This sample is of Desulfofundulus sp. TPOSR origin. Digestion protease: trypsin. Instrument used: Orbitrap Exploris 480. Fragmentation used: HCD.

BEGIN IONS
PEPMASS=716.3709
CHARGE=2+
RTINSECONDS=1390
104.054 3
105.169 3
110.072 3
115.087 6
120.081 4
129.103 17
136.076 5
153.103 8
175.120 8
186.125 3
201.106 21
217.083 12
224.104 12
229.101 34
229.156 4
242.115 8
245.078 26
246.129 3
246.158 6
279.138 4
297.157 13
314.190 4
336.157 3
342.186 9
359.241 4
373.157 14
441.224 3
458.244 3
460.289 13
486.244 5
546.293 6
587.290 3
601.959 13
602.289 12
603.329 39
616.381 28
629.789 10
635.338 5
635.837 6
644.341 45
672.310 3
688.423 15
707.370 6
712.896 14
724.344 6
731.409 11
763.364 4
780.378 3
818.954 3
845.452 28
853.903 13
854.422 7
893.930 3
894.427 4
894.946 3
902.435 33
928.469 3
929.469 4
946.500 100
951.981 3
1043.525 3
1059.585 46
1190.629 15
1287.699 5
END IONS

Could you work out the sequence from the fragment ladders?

The uncharged mass of the precursor at m/z 716.3709 (2+) is 1430.727 Da.

In the y series, reading runs from the C-terminus and begins at water plus a proton (19.018):
y1 175.120: +156.102 = R
y2 246.158: +71.038 = A
y3 359.241: +113.083 = L/I
y4 460.289: +101.048 = T
y? 616.381: +156.092 = a gap consistent with R, or G + V
y? 731.409: +115.028 = D
y? 845.452: +114.043 = N
y? 946.500: +101.048 = T
y? 1059.585: +113.085 = L/I
y? 1190.629: +131.044 = M
What is left from the last y ion to MH+: 241.11 = a stretch of undetermined residues

b ladder from the N-terminus, baseline proton = 1.007:
b? 242.115: +241.108 = a stretch of undetermined residues
b? 373.157: +131.042 = M
b? 486.244: +113.087 = L/I
b? 587.290: +101.046 = T

Together the steps give <241.108>MLTND<156.092>TLAR, with each open stretch written as its mass. Read L as L or I.

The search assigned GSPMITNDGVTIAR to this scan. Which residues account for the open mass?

241.108 = GSP (calculated 241.106)
156.092 = GV (calculated 156.090)
Total: 1430.719 Da calculated, 1430.727 Da from the precursor.

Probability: 0.99
Interpreted peaks: y1 (175.120), y2 (246.158), y3 (359.241), y4 (460.289), y6 (616.381), y7 (731.409), y8 (845.452), y9 (946.500), y10 (1059.585), y11 (1190.629), y12²⁺ (644.341), b3 (242.115), b4 (373.157), b5 (486.244), b6 (587.290), y9-NH3 (929.469), y12-H2O²⁺ (635.338), y12-NH3²⁺ (635.837), b3-H2O (224.104), a5 (458.244), p-H2O²⁺ (707.370), internal PM-CO (201.106), internal PM (229.101), internal PMI (342.186), internal PMITND (672.310), immonium M (104.054)